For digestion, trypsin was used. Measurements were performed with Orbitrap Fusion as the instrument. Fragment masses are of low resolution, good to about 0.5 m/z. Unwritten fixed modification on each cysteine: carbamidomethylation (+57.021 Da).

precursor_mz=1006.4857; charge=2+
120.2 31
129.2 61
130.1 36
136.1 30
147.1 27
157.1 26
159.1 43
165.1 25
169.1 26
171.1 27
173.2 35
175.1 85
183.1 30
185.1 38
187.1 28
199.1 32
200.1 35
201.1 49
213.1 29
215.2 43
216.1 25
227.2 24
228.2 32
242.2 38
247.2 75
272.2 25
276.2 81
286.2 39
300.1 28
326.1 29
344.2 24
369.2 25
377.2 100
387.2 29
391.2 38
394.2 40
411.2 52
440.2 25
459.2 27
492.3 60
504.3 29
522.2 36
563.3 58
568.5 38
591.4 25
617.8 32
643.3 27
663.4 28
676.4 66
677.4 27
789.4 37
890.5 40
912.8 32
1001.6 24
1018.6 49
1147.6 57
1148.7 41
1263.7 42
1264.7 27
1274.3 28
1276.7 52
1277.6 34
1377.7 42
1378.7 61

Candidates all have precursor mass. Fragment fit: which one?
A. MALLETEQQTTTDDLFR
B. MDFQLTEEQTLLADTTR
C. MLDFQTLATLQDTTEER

The answer is MDFQLTEEQTLLADTTR, option B. Matches among the b and y ions: 2 for A, 15 for B and 3 for C.

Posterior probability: 99%
Fragment annotation: {"y1": 175.1, "y2": 276.2, "y3": 377.2, "y4": 492.3, "y5": 563.3, "y6": 676.4, "y7": 789.4, "y8": 890.5, "y9": 1018.6, "y10": 1147.6, "y11": 1276.7, "y12": 1377.7, "b2": 247.2, "b3": 394.2, "b4": 522.2, "y1-18": 157.1, "y9-17": 1001.6, "b4-18": 504.3, "imm. F": 120.2, "y6 M+1": 677.4, "y10 M+1": 1148.7, "y11 M+1": 1277.6}